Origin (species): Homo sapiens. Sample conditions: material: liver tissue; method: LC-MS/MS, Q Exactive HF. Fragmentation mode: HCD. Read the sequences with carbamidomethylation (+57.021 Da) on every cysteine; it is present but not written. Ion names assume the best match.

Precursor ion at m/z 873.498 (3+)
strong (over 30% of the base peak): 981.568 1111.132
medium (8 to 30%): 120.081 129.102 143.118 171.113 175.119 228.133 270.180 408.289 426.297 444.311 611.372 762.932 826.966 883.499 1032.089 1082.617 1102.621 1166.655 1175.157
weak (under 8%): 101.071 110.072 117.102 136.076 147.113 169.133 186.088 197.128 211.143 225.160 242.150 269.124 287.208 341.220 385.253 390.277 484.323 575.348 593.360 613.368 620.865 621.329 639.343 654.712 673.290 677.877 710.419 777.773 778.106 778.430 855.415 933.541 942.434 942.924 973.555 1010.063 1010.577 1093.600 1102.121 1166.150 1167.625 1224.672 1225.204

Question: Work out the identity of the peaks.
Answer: y1 (175.119), y3 (385.253), y4 (484.323), y5 (613.368), y6 (710.419), y11++ (620.865), y12++ (677.877), y14++ (762.932), y15++ (826.966), y16++ (883.499), y18++ (981.568), y19++ (1032.089), y20++ (1082.617), y21++ (1111.132), y22++ (1175.157), y23++ (1224.672), b2 (171.113), b3 (270.180), b23++ (1166.150), y10-NH3 (1166.655), y21-H2O++ (1102.121), y21-NH3++ (1102.621), b7-H2O (639.343), a2 (143.118), internal PV-CO (169.133), internal QG (186.088), internal PV (197.128), internal PL (211.143), internal VQ (228.133), internal LQ (242.150), internal LVQ (341.220), immonium Q (101.071), immonium F (120.081)

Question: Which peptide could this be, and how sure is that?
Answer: GLVQGTTPVLQGLNGAVFRPEVPLR
Assignment confidence: very high
Could also be: none

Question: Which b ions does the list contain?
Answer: b2, b3 and b23.